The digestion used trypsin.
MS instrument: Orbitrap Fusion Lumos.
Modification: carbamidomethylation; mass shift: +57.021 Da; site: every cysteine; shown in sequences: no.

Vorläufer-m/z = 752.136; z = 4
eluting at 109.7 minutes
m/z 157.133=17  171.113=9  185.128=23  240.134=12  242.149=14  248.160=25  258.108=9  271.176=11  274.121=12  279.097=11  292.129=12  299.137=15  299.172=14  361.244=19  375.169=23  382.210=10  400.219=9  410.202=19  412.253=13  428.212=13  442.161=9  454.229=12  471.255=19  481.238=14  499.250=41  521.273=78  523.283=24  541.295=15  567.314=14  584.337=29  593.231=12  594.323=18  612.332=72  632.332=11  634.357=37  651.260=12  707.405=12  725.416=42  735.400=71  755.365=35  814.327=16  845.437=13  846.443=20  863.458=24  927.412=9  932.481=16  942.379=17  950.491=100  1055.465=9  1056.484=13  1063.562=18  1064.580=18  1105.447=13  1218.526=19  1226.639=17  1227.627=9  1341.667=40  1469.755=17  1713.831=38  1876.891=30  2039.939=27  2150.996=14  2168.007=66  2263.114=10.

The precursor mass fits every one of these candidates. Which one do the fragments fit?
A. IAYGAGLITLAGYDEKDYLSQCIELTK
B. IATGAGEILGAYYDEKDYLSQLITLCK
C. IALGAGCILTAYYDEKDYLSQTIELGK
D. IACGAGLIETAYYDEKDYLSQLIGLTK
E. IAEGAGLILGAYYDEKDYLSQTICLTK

E, i.e. IAEGAGLILGAYYDEKDYLSQTICLTK. b and y ions matched in the spectrum: 4 for A, 4 for B, 1 for C, 3 for D and 19 for E.

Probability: 98%
Interpreted peaks:
248.160 y(2)
361.244 y(3)
521.273 y(4)
634.357 y(5)
735.400 y(6)
863.458 y(7)
950.491 y(8)
1063.562 y(9)
1226.639 y(10)
1341.667 y(11)
1469.755 y(12)
1713.831 y(14)
1876.891 y(15)
2039.939 y(16)
2168.007 y(18)
185.128 b(2)
499.250 b(6)
612.332 b(7)
725.416 b(8)
846.443 y(7)-NH3
932.481 y(8)-H2O
523.283 y(9)-H2O++
2150.996 y(18)-NH3
2263.114 y(19)-H2O
481.238 b(6)-H2O
594.323 b(7)-H2O
707.405 b(8)-H2O
157.133 a(2)
471.255 a(6)
584.337 a(7)
171.113 int GL
242.149 int AGL
258.108 int AEG
274.121 int IC
279.097 int YD
292.129 int GAY
299.172 int GAGL
375.169 int TIC
442.161 int YYD